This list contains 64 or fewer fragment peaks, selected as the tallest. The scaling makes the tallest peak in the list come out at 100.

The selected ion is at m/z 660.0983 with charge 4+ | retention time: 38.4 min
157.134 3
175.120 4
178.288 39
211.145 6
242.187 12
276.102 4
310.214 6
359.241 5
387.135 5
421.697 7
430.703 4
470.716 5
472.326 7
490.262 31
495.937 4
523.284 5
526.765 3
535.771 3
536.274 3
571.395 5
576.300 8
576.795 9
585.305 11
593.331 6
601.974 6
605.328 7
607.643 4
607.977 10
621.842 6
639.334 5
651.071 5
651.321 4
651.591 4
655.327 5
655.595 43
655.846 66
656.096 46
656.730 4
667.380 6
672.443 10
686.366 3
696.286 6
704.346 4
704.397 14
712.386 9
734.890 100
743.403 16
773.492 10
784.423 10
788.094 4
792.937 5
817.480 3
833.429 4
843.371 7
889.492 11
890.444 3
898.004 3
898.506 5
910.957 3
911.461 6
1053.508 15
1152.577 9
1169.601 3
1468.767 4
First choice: [-17.0265]-QM[+15.9949]QVGGKDPLVPEENDKTTVIALR - 0.90
Modifications: cyclisation to pyroglutamate on the N-terminus and oxidation on M2
Formula: C113H189N31O39S
Error: +6.1 ppm
Measured neutral mass: 2636.364 Da
Peak annotations:
175.120	y1
359.241	y3
472.326	y4
571.395	y5
672.443	y6
773.492	y7
743.403	y13++
495.937	y13+++
792.937	y14++
898.004	y16++
387.135	b3
843.371	b8
470.716	b9++
1053.508	b10
1152.577	b11
576.795	b11++
621.842	y11-NH3++
686.366	y12-NH3++
1468.767	y13-NH3
734.890	y13-NH3++
784.423	y14-NH3++
889.492	y16-NH3++
655.595	precursor-H2O++++
655.846	precursor-NH3++++
211.145	int PL
276.102	int M[+15.9949]Q
310.214	int PLV
656.096	precursor-NH3++++ 13C
898.506	y16++ 13C

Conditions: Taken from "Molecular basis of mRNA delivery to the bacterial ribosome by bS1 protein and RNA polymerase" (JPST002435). The origin of the sample is Escherichia coli. Sample details: fraction: peptide SEC fraction 7. Protease for the digest: trypsin. Instrument: Orbitrap Fusion Lumos; fragmentation: HCD.